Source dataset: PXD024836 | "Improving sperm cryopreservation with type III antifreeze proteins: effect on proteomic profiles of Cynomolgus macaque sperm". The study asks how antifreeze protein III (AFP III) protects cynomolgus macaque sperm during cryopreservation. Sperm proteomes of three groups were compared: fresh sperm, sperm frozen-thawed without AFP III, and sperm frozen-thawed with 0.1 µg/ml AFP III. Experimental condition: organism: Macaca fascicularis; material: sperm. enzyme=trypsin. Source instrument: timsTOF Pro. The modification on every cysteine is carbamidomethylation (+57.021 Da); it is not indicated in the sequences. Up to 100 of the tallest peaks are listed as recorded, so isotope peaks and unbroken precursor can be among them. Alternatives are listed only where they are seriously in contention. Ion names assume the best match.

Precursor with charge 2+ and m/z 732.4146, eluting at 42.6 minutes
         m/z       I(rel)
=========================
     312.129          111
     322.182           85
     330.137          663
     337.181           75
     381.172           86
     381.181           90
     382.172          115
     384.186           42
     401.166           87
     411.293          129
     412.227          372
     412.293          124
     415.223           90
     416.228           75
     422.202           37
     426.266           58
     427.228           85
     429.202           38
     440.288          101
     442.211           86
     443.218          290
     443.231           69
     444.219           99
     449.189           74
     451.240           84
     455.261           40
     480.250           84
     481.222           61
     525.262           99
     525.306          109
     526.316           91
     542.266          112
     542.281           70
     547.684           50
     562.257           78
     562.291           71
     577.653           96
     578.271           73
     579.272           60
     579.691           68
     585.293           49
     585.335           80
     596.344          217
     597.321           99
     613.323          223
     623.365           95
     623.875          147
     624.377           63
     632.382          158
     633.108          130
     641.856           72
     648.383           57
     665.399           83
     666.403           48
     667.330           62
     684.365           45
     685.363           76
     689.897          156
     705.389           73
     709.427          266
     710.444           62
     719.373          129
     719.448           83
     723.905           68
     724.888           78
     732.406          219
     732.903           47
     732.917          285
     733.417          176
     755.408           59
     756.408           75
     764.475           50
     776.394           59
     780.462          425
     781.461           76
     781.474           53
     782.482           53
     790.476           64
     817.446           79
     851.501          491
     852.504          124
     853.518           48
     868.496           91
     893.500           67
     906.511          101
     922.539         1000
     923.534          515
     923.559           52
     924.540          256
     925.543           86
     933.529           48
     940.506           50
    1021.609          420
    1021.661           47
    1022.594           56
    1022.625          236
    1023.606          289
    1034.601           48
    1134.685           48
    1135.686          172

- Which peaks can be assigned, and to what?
  y3 412.227
y4 525.306
y5 596.344
y6 709.427
y7 780.462
y8 851.501
y9 922.539
y10 1021.609
y11 1134.685
b3 330.137
b4 443.231
b5 542.281
b6 613.323
b7 684.365
b8 755.408
b9 868.496
y12-NH3++ 623.365
b3-H2O 312.129
b5-NH3 525.262
b7-NH3 667.330
b11-H2O 1034.601
a4 415.223
precursor-NH3++ 723.905
internal ALH 322.182
y7 isotope 781.461
y8 isotope 852.504
y9 isotope 923.534
y9 2nd isotope 924.540
y9 3rd isotope 925.543

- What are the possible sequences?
    SNQLVAAALALHQK, almost certain, 99%

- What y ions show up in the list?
  y3, y4, y5, y6, y7, y8, y9, y10 and y11.

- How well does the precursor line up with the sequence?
  The m/z should be 732.4201 in theory, so the error is -7.5 ppm.

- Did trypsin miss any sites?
  No, none.

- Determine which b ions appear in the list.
  b3, b4, b5, b6, b7, b8 and b9.